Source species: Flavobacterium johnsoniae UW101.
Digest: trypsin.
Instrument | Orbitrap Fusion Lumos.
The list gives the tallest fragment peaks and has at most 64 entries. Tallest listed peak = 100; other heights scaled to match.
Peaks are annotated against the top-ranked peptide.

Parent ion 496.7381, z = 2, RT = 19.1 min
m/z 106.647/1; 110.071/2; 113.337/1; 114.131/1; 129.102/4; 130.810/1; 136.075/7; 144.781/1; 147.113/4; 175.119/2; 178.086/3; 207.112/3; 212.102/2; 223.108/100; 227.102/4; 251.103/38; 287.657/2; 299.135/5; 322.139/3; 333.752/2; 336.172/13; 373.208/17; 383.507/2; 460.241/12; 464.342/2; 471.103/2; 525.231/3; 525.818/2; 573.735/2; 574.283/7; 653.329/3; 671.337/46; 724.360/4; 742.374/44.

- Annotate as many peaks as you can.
  y1 +K 147.113, y3 +PE 373.208, y4 +S 460.241, y5 +N 574.283, y6 +P 671.337, y6^2 336.172, y7 +A 742.374, b2 +SY 251.103, b3 +A 322.139, y1-18 129.102, y6-18 653.329, y7-18 724.360, a2 223.108, internal-PN 212.102, internal-PE 227.102, internal-PNS 299.135, internal-PNSPE 525.231, Y immonium 136.075

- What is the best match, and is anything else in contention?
  SYAPNSPEK - very strong, 99%

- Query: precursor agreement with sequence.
  The calculated m/z comes out at 496.7378, for an error of +0.6 ppm.

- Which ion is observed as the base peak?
  That peak, m/z 223.108, is a2: the first 2 residues (SY), charge 1+, minus CO.

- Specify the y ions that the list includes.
  y1, y3, y4, y5, y6 and y7.